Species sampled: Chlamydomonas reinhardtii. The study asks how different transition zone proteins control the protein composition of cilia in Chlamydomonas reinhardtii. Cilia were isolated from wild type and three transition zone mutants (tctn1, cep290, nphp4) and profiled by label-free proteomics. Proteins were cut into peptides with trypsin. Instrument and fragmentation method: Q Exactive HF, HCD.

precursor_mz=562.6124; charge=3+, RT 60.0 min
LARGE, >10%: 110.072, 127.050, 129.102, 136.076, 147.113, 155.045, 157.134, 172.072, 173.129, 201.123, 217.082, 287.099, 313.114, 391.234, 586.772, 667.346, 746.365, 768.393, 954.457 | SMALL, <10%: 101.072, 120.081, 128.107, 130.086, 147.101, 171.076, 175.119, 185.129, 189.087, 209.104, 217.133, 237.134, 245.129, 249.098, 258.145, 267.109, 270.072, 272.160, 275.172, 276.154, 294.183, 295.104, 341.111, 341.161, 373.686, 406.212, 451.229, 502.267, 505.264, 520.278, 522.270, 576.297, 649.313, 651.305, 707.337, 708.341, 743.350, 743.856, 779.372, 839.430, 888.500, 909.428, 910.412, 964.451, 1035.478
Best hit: SLAIEHAEQMATQEK, 99%
Modified residues: none; Molecular formula: C70H116N20O26S; Calculated monoisotopic mass: 1684.8090 Da; Share of listed intensity explained: 39%; Bond coverage: 11 of 14; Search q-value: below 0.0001; Source protein: MIR domain-containing protein (CHLRE_16g665450v5, A0A2K3CTW4); Observed mass: 1684.815 Da; Residues the ladder does not order: S1-L2, E8-Q9, T12-Q13
Peaks accounted for: a2 173.129, b2 201.123, y1 147.113, imm(H) 110.072, y1-H2O 129.102, y10++ 586.772, y9 1035.478, y1-NH3 130.086, y4 505.264, y13++ 13C 743.856, y8 964.451, y13++ 743.350, y5 576.297, internal AIEH 451.229, y11++ 651.305, y2 276.154, y2-H2O 258.145, b3 272.160, imm(Q) 101.072, y6 707.337
Probable co-eluting peptide: GNDATFEPFK, 2+, precursor 563.27. Ions: b2 172.072, b3 287.099, y2 294.183, y3 391.234, y4 520.278, y5 667.346, y6 768.393, y7 839.430, y8 954.457